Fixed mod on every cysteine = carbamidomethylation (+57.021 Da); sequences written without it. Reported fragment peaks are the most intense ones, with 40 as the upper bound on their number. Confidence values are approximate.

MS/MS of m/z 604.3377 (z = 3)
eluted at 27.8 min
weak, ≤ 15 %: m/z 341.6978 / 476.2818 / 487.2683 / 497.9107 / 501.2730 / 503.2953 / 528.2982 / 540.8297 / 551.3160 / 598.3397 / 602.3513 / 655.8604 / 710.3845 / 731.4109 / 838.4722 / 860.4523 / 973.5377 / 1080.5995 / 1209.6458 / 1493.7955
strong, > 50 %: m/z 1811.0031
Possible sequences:
* LDREPVKLEEVSVAAR: 0.90
PTMs: none | Precursor mass error: -2.0 ppm | Bonds covered: 7 of 15 | From protein: Ribokinase (rbsK, A0A0H3C8D6) | Observed mass: 1809.991 Da | Residues whose order the peaks leave open: L1-D2, R3-V6, S12-R16
Labelled peaks: 1811.0031 is p, 710.3845 is b(6), 731.4109 is y(7), 1080.5995 is b(9), 476.2818 is b(8)²⁺, 503.2953 is y(5), 1209.6458 is b(10), 551.3160 is y(10)²⁺, 602.3513 is y(6), 860.4523 is y(8), 487.2683 is y(9)²⁺, 838.4722 is b(7), 973.5377 is y(9), 598.3397 is p-H2O³⁺, 528.2982 is y(14)³⁺

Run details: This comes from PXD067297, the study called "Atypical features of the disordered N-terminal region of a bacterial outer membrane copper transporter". The sample under study is from Caulobacter vibrioides NA1000. Experimental condition: strain: NA1000; medium: PYE. Protein cleavage by trypsin. Instrument used: timsTOF Pro.